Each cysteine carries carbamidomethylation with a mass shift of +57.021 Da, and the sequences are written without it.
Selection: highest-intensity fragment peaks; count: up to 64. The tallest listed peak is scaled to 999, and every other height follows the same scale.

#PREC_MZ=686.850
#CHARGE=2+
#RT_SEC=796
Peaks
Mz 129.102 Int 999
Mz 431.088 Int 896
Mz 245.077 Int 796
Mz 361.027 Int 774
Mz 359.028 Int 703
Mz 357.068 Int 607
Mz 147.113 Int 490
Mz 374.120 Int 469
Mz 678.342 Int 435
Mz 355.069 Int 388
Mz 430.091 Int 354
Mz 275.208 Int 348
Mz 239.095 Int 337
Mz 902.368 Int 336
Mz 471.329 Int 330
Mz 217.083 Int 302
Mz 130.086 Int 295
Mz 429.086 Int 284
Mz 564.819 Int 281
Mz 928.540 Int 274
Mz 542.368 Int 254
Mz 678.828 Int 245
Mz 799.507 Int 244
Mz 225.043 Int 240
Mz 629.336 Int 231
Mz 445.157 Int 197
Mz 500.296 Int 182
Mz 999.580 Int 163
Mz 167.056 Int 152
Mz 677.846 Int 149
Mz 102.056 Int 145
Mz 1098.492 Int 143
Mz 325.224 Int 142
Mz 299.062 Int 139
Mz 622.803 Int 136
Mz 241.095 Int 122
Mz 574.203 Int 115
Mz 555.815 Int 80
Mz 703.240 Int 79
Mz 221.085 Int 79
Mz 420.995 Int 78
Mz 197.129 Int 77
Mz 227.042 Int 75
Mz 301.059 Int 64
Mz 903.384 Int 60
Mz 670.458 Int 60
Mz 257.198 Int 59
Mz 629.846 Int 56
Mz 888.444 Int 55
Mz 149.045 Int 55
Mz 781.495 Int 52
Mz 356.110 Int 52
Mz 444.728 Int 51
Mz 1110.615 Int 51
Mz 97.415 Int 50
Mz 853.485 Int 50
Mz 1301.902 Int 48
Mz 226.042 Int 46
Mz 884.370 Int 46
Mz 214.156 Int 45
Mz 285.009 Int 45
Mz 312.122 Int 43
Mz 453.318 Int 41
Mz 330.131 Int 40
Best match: DEEAEEKAPVKK, very strong, 99%
Modified residues: none
Molecular formula: C58H97N15O23
Monoisotopic mass: 1371.6882 Da
Protein match: Nucleophosmin (NPM1, P06748)
Location: 183-194
Species: Homo sapiens
Identified fragments:
129.102 → y1-H2O
245.077 → b2
147.113 → y1
374.120 → b3
678.342 → p-NH3 2+
275.208 → y2
902.368 → b8
471.329 → y4
217.083 → a2
130.086 → y1-NH3
564.819 → y10 2+
928.540 → y8
542.368 → y5
799.507 → y7
629.336 → y11 2+
445.157 → b4
500.296 → y9 2+
999.580 → y9
677.846 → p-H2O 2+
102.056 → imm E
1098.492 → b10
325.224 → internal PVK
574.203 → b5
555.815 → y10-H2O 2+
703.240 → b6
197.129 → internal PV
670.458 → y6
257.198 → y2-H2O
781.495 → y7-H2O
356.110 → b3-H2O
1110.615 → y10-H2O
884.370 → b8-H2O
312.122 → internal EEA-H2O
453.318 → y4-H2O
330.131 → internal EEA

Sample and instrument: The material is from Homo sapiens. Experimental condition: strain: UT-7; material: cultured cells; fraction: SCX fraction 2; method: Q Exactive, label-free. Fragmentation: HCD.